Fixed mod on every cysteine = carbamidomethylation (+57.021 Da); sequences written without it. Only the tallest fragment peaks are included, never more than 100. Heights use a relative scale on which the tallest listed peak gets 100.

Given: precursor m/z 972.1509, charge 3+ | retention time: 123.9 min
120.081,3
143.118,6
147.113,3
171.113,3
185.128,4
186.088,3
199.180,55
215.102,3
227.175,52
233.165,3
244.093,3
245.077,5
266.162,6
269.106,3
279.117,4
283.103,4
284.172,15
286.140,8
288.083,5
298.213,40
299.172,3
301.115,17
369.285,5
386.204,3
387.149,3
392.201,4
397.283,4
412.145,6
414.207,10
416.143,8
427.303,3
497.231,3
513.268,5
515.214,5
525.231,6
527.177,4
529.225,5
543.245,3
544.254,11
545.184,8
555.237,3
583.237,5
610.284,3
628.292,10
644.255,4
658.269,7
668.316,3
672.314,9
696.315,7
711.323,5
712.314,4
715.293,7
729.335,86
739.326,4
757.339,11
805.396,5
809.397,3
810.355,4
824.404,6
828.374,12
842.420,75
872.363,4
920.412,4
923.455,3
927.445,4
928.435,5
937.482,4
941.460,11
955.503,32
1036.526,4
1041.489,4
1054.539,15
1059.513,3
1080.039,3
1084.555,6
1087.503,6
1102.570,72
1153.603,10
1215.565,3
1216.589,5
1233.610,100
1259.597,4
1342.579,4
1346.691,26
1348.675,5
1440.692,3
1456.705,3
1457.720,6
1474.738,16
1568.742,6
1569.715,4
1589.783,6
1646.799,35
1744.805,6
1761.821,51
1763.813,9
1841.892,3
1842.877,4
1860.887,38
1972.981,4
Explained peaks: y1 = 147.11, y2 = 284.17, y4 = 544.25, y5 = 672.31, y6 = 729.34, y7 = 842.42, y8 = 955.50, y9 = 1102.57, y10 = 1233.61, y11 = 1346.69, y12 = 1474.74, y13 = 1589.78, y14 = 1646.80, y15 = 1761.82, y16 = 1860.89, y19^2 = 1080.04, y22^2 = 1259.60, b2 = 227.18, b3 = 298.21, b4 = 397.28, b9 = 941.46, b10 = 1054.54, b11 = 1153.60, b14 = 1440.69, b15 = 1568.74, y2-H2O = 266.16, y6-H2O = 711.32, y6-NH3 = 712.31, y7-H2O = 824.40, y8-H2O = 937.48, y9-H2O = 1084.56, y10-NH3 = 1216.59, y12-NH3 = 1457.72, y15-NH3 = 1744.81, y16-H2O = 1842.88, b9-H2O = 923.46, b10-H2O = 1036.53, a2 = 199.18, a4 = 369.29, AV-CO internal = 143.12, AV internal = 171.11, IA internal = 185.13, GQ internal = 186.09, VD internal = 215.10, DQ internal = 244.09, DE internal = 245.08, MH internal = 269.11, MF internal = 279.12, AVD internal = 286.14, DGD internal = 288.08, GQI internal = 299.17, N[+0.9840]GQ internal = 301.12, VDGD internal = 387.15, IMF internal = 392.20, DGDQ internal = 416.14, imm F = 120.08
Putative IDs:
- IIAVDEN[+0.9840]GQIVDGDQIMFIIGQEMHK: 95%
Mods: deamidation on N7 | Precursor mass error: +1.9 ppm | Backbone bonds with an ion: 20 of 25 | Protein match: Phosphoglucosamine mutase (glmM, P65704) | Neutral mass: 2913.431 Da | Order not shown by the fragments: D5-N7, G8-Q9, E23-M24

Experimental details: The biological source of the sample is Staphylococcus aureus. Proteins were digested with trypsin. MS/MS acquired on Orbitrap Fusion Lumos.